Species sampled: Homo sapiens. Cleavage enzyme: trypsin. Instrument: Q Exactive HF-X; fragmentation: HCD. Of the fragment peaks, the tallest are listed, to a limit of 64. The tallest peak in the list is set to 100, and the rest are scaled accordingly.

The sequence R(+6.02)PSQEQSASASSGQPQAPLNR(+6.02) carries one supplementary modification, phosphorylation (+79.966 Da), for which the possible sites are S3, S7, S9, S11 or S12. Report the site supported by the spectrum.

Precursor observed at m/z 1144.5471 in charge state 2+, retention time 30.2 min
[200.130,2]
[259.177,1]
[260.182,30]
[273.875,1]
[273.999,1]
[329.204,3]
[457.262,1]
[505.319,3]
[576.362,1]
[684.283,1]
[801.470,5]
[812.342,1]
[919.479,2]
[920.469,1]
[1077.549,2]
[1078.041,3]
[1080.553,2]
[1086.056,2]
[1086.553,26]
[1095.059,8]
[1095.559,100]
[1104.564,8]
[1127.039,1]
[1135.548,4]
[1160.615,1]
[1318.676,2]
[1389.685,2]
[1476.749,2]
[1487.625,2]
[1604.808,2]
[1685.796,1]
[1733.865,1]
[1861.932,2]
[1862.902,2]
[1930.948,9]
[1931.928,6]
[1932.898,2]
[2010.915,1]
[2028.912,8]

Fits S3, not S7: y15 at 1476.749, y16 at 1604.808 and y17 at 1733.865. Localization to S3 is in line with y13 at 1318.676, y15 at 1476.749 and y16 at 1604.808; localization to S9 is not. S3, not S11, is consistent with y13 at 1318.676, y15 at 1476.749 and y16 at 1604.808. The answer is S3, corresponding to R(+6.02)PS(+79.97)QEQSASASSGQPQAPLNR(+6.02).

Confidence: confident
Identified fragments:
- 260.18: b2
- 329.20: b3-H3PO4
- 457.26: b4-H3PO4
- 505.32: y4
- 576.36: y5
- 684.28: b5
- 801.47: y7
- 812.34: b6
- 1095.56: p-H3PO4(2+)
- 1135.55: p-H2O(2+)
- 1160.62: y11
- 1318.68: y13
- 1476.75: y15
- 1487.63: b14
- 1604.81: y16
- 1685.80: b17-H3PO4
- 1733.87: y17
- 1930.95: y19-H3PO4
- 2010.92: y19-H2O
- 2028.91: y19